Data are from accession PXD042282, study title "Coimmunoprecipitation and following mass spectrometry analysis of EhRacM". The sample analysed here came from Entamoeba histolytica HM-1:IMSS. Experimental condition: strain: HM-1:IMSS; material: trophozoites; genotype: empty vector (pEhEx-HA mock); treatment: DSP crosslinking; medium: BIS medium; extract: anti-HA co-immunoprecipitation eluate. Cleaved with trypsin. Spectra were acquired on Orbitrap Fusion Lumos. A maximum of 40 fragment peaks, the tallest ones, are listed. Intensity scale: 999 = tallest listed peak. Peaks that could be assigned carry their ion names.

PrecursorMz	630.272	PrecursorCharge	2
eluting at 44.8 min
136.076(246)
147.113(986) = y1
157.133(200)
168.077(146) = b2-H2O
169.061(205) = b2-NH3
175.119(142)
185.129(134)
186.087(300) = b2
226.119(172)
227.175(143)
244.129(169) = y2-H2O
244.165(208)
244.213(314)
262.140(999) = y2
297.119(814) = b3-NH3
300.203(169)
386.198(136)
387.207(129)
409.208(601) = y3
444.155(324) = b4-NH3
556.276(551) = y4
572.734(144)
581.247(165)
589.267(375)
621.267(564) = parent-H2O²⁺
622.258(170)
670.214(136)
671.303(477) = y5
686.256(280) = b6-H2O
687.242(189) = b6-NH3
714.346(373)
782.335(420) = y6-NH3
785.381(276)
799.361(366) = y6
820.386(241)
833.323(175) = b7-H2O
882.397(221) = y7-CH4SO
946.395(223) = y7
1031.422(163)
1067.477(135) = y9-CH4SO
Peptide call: QGQM(+15.99)QDFFDK
Match confidence: firm, 99%
Chemical formula: C54H78N14O19S
Backbone bonds with an ion: 8 of 9
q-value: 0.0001
From protein: Uncharacterized protein (EHI_167700, C4M7Z1)
Species: Entamoeba histolytica
Observed mass: 1258.529 Da